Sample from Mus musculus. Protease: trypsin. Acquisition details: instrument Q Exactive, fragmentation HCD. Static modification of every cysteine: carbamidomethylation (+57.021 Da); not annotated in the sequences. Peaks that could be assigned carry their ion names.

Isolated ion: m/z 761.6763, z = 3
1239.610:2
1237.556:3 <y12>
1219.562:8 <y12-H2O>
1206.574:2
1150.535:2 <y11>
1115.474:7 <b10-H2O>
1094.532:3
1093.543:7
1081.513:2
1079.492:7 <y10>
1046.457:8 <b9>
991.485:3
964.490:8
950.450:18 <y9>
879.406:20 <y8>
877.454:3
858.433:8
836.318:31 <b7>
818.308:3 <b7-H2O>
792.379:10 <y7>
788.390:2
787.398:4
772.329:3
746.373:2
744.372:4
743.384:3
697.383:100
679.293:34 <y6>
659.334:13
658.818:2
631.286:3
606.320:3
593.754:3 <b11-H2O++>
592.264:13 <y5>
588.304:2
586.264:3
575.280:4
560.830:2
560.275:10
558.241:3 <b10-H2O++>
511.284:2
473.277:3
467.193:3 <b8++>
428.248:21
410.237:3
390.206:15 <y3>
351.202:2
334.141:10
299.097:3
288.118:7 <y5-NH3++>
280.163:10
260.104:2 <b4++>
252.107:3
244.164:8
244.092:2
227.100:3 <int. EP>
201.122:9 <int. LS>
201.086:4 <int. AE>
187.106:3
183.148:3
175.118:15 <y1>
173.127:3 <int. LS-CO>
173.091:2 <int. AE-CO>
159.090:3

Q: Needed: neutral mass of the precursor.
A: It comes to 2282.007 Da, via (m/z − 1.00728) × 3.

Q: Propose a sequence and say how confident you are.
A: HSFM[+15.9949]STEPLSAEASLSSDSQR (prob. 0.99)

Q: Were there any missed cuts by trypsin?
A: Missed sites: 0.

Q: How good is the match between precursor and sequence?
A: Calculation gives m/z 761.6780, hence an error of -2.2 ppm.

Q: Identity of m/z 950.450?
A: m/z 950.450 is due to y9, that is, the last 9 residues (ASLSSDSQR), charge 1+.